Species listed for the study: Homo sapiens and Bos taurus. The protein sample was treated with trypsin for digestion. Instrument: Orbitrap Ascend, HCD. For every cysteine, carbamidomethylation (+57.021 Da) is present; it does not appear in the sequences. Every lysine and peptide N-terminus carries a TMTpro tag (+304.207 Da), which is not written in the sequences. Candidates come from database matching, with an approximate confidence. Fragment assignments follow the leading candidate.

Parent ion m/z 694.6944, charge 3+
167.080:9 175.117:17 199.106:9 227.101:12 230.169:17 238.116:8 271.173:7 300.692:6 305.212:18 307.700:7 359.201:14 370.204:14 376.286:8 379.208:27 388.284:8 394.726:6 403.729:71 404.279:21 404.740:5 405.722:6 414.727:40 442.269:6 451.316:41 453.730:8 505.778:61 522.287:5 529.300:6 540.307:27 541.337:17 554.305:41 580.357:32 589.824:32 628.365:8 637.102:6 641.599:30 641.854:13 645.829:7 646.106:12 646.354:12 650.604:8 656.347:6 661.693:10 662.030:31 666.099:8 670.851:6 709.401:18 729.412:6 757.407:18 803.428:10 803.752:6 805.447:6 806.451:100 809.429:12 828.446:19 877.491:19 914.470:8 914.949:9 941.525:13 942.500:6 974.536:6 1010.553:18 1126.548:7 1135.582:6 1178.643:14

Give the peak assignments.
199.106: PE-CO internal
227.101: PE internal
271.173: b_2++
305.212: cleaved tag
370.204: b_4-H2O++
376.286: a_1
379.208: b_4++
394.726: y_4-H2O++
403.729: y_4++
404.279: b_1
405.722: b_5-H2O++
414.727: b_5++
451.316: y_1
505.778: b_7-H3PO4++
522.287: y_7-H3PO4++
541.337: b_2
554.305: b_8-H3PO4++
580.357: y_2
589.824: b_9-H3PO4++
628.365: b_3
662.030: p-H3PO4+++
709.401: y_3
729.412: a_4
757.407: b_4
806.451: y_4
828.446: b_5
877.491: y_5
941.525: b_6
974.536: y_6
1010.553: b_7-H3PO4
1178.643: b_9-H3PO4

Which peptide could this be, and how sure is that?
VHSEAIS[Phospho]PAPEEK
Estimated confidence: secure, 99%